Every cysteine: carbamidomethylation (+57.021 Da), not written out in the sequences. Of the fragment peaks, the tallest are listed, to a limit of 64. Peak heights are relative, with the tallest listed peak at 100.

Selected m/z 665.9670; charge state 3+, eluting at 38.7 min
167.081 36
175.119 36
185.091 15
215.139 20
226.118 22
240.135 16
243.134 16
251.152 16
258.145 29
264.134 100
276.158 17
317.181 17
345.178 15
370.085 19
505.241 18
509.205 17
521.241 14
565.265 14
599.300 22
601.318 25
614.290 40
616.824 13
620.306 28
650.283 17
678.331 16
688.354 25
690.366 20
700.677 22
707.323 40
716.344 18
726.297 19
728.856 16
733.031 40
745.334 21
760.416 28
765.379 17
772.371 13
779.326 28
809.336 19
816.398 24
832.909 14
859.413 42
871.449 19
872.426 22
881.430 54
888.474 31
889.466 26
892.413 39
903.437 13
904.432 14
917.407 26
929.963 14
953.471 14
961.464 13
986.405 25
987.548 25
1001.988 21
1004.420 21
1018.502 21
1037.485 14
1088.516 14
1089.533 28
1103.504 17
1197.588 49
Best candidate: GPPSAAHT(ph)PFHQSPVEEK - toss-up / GPPS(ph)AAHTPFHQSPVEEK - long shot
Same sequence; the site is what is uncertain.
Neutral mass: 1994.879 Da
What each peak is for the first candidate: 276.158 [y2]; 601.318 [y5]; 688.354 [y6]; 816.398 [y7]; 953.471 [y8]; 1197.588 [y10]; 599.300 [y10^2]; 258.145 [y2-H2O]; 872.426 [y16-H3PO4^2]

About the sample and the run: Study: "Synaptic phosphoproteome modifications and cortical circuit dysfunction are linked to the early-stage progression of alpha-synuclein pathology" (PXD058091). Source species: Mus musculus. The protein sample was treated with trypsin for digestion. Note that the data were acquired on Orbitrap Fusion Lumos with HCD fragmentation.